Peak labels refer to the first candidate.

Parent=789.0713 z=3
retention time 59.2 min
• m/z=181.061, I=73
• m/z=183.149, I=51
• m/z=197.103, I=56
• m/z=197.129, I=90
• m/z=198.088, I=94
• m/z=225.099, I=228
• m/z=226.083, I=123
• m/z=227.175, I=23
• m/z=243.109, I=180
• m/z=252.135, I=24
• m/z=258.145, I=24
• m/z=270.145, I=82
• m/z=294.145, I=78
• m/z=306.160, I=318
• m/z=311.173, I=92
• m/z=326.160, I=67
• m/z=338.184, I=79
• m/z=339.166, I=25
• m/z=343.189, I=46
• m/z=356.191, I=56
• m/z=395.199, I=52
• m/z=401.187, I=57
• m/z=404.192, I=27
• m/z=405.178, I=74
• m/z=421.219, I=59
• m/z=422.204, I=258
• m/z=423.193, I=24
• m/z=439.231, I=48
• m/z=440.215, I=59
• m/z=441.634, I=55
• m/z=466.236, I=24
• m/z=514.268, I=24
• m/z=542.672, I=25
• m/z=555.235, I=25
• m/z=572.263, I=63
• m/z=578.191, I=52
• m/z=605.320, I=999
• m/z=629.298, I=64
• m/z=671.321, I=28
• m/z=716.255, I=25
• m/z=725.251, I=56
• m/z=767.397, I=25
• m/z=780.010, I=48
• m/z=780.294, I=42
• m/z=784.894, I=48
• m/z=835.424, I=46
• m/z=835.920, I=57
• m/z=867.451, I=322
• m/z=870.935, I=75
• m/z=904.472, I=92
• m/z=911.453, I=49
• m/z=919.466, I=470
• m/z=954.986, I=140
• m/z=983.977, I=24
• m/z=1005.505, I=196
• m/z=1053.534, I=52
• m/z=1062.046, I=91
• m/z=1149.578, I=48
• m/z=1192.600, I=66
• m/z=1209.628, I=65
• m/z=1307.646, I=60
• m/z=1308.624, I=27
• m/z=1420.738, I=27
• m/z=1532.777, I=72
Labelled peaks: 306.160: y2 +MR, 572.263: y4 +HE, 671.321: y5 +V, 867.451: y7 +PV, 1209.628: y9 +WR, 605.320: y9²⁺, 784.894: y12²⁺ +MID, 835.424: y13²⁺ +T, 870.935: y14²⁺ +A, 919.466: y15²⁺ +P, 954.986: y16²⁺ +A, 1005.505: y17²⁺ +T, 1062.046: y18²⁺ +L, 243.109: b2 +QN, 356.191: b3 +L, 555.235: y4-NH3, 1192.600: y9-NH3, 1307.646: y10-NH3, 1420.738: y11-NH3, 1053.534: y18-NH3²⁺, 225.099: b2-H2O, 226.083: b2-NH3, 338.184: b3-H2O, 339.166: b3-NH3, 439.231: b4-H2O, 440.215: b4-NH3, 197.129: PV internal, 252.135: TAP-H2O internal, 270.145: TAP internal, 343.189: WR internal, 401.187: PATM internal, 514.268: PATMI internal, 629.298: PATMID internal, 835.920: y13²⁺+i
Best match: QNLTAPATMIDWRPVVHEMR - firm, 99%
PTMs: none | Formula: C103H165N31O29S2 | Error: +3.8 ppm | Explained intensity: 72%

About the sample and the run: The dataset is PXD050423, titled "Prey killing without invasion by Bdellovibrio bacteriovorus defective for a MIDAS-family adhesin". Conditions of this sample: organism: Escherichia coli prey with Bdellovibrio bacteriovorus predator; strain: B. bacteriovorus HD100 Δbd0875 on E. coli S17-1; material: empty bdelloplasts enriched by Percoll gradient; genotype: predator deletion of bd0875 (MIDAS adhesin). Enzymatic digestion was performed using trypsin. Fragmentation: HCD; instrument: Q Exactive.